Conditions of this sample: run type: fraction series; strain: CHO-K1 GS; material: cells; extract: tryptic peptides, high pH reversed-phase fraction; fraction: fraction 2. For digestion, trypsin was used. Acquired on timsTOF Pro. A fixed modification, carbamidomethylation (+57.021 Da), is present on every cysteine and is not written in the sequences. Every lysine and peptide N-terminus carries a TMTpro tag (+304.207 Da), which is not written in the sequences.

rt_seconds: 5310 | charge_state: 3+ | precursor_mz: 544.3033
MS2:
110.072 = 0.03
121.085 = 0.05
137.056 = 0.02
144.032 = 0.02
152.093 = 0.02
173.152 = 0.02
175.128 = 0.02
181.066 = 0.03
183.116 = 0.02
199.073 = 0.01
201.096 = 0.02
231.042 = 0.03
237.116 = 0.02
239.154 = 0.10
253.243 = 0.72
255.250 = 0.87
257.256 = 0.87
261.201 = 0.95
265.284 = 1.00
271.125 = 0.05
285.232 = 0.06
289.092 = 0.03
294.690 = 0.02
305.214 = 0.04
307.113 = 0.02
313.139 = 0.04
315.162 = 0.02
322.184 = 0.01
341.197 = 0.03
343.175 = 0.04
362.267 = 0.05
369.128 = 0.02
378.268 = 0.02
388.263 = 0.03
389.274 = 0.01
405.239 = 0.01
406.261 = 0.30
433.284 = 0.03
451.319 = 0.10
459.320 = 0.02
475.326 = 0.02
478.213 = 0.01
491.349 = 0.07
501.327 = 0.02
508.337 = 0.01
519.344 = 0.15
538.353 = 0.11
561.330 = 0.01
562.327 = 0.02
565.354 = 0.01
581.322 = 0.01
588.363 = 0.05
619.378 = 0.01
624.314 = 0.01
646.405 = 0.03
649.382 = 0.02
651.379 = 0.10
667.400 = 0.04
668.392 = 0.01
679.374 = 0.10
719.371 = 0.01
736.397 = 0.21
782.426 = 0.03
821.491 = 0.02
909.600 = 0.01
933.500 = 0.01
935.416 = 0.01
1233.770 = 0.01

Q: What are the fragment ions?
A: 451.319 -> y1 | 538.353 -> y2 | 667.400 -> y3 | 782.426 -> y4 | 406.261 -> b1 | 519.344 -> b2 | 679.374 -> b3 | 736.397 -> b4 | 649.382 -> y3-H2O | 501.327 -> b2-H2O | 378.268 -> a1 | 491.349 -> a2 | 651.379 -> a3 | 305.214 -> cleaved tag

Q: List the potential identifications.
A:
* TLCGLDESK (confidence 99%)